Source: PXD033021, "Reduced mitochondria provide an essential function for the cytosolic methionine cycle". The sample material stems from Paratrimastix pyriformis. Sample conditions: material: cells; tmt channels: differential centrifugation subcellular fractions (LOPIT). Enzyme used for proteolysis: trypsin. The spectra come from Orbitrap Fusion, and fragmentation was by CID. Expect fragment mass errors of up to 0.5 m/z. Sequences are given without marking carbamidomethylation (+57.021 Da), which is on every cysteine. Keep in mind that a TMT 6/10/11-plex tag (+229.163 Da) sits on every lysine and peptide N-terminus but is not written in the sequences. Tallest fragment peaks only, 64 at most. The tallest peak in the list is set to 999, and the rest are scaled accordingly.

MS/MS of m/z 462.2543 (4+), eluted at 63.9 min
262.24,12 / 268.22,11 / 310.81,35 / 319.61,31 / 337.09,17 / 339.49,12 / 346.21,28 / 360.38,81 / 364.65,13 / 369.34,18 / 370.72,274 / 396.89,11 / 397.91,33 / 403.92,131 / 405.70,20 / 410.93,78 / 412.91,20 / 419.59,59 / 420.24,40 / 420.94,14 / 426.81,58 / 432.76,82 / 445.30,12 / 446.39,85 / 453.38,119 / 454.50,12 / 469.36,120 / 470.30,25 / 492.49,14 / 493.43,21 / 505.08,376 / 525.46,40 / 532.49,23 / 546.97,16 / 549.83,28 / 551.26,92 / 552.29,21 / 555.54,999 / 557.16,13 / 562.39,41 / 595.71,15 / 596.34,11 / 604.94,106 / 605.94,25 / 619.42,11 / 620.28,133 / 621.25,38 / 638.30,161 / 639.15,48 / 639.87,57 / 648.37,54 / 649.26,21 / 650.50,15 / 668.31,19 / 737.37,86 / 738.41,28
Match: SSFSVTAIRPHQMR [0.99]
PTMs: only the fixed ones | Formula: C77[13C]4H133N24[15N]O22S | Precursor mass error: -0.1 ppm | Cleavages seen: 5 of 13 | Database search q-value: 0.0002 | Source protein: 60S ribosomal protein L6-B (PAPYR_9642, A0ABQ8UDH0) | Residues: 131-144 | Protein's organism: Paratrimastix pyriformis | Observed mass: 1844.988 Da | Order taken from the database: S1-F3, I8-R14
Fragment ions: y7++ (469.36), y8++ +A (505.08), y9++ +T (555.54), y9+++ (370.72), y10++ +V (604.94), y11++ +S (648.37), y11+++ (432.76), b3 +SSF (551.26), b5 +SV (737.37), b4-H2O (620.28), b7-H2O++ (446.39), b4 or b10++ (638.30), b3 iso1 (552.29), b4-H2O iso1 (621.25), b5 iso1 (738.41)